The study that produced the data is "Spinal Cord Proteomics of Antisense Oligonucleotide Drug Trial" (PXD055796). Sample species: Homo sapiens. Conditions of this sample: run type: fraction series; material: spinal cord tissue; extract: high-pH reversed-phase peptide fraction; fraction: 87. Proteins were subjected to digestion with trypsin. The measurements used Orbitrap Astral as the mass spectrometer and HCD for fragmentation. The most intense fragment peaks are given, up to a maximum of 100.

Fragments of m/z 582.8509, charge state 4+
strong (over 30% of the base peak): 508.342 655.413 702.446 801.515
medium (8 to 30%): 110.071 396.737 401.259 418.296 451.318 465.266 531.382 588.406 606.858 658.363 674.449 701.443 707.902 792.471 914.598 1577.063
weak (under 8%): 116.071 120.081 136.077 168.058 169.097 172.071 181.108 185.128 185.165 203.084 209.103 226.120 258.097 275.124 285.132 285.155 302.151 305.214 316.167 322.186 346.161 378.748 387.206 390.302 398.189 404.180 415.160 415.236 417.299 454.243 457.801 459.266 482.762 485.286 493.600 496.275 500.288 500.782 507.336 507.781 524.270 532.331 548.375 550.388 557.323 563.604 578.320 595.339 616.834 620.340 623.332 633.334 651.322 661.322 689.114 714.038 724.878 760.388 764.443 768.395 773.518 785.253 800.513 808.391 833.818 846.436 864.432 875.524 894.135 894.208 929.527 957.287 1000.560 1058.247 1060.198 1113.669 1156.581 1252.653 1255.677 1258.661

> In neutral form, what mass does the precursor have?
2327.374 Da, the result of (m/z minus 1.00728) times 4.

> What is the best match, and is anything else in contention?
{"[TMTpro]-LLGNVLVCVLAHHFGK[TMTpro]": "99%"}

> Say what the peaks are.
110.071 → immonium H
120.081 → immonium F
172.071 → internal GN
181.108 → internal AH-CO
185.128 → internal LA
203.084 → internal VC
209.103 → internal AH
275.124 → internal HH
285.132 → internal HF
285.155 → internal LGN
302.151 → internal VCV
305.214 → tag ion
316.167 → internal LVC
322.186 → internal LAH
346.161 → internal AHH
387.206 → internal CVLA
390.302 → a1
396.737 → y4 2+
415.236 → internal VLVC
418.296 → b1
451.318 → y1
465.266 → y5 2+
500.782 → y6 2+
508.342 → y2
531.382 → b2
557.323 → y7 2+
588.406 → b3
606.858 → y8 2+
655.413 → y3
658.363 → y9 2+
674.449 → a4
702.446 → b4
707.902 → y10 2+
764.443 → y11 2+
773.518 → a5
792.471 → y4
801.515 → b5
914.598 → b6
929.527 → y5
1000.560 → y6

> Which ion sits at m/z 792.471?
At m/z 792.471 the ion is y4, which denotes the last 4 residues (HFGK), charge 1+.

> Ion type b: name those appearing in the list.
b1, b2, b3, b4, b5 and b6.

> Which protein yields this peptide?
Hemoglobin subunit beta (HBB, P68871), residues 106 to 121.

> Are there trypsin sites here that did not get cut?
No site was missed.